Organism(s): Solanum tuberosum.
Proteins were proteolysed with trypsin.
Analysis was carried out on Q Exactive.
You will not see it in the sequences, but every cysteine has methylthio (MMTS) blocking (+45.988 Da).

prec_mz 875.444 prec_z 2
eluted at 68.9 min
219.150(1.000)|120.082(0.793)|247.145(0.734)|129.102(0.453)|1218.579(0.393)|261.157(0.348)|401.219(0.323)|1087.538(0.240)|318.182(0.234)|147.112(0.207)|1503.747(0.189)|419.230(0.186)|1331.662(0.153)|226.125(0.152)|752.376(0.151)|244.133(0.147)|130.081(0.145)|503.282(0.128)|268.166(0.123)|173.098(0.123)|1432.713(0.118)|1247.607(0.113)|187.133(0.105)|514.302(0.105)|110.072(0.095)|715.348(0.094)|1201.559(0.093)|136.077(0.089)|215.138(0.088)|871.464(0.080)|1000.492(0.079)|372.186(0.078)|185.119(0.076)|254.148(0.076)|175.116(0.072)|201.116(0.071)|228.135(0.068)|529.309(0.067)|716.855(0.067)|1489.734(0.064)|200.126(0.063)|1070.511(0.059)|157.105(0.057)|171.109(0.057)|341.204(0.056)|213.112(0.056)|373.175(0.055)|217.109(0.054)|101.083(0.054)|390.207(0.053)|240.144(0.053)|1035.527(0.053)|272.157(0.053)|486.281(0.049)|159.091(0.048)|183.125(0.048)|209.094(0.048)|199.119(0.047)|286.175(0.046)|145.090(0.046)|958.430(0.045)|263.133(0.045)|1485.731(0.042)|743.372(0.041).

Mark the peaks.
147.112: y1 +K
261.157: y2 +N
503.282: y4 +LE
871.464: y7 +RPD
1087.538: y9 +SE
1218.579: y10 +M
1331.662: y11 +I
1432.713: y12 +T
716.855: y12++
1503.747: y13 +A
752.376: y13++
247.145: b2 +FV
318.182: b3 +A
419.230: b4 +T
1035.527: b9
1247.607: b11 +PD
1489.734: b13 +LE
129.102: y1-H2O
372.186: y3-H2O
373.175: y3-NH3
1070.511: y9-NH3
1201.559: y10-NH3
1485.731: y13-H2O
743.372: y13-H2O++
401.219: b4-H2O
514.302: b5-H2O
219.150: a2
215.138: int. TI
268.166: int. ATI-H2O
286.175: int. ATI
120.082: immonium F

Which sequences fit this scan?
#1 FVATIMSERPDLENK | 99%

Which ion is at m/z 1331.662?
Peak m/z 1331.662 -> y11: the last 11 residues (IMSERPDLENK), charge 1+.

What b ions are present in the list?
b2, b3, b4, b9, b11 and b13.

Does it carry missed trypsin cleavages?
The peptide contains none.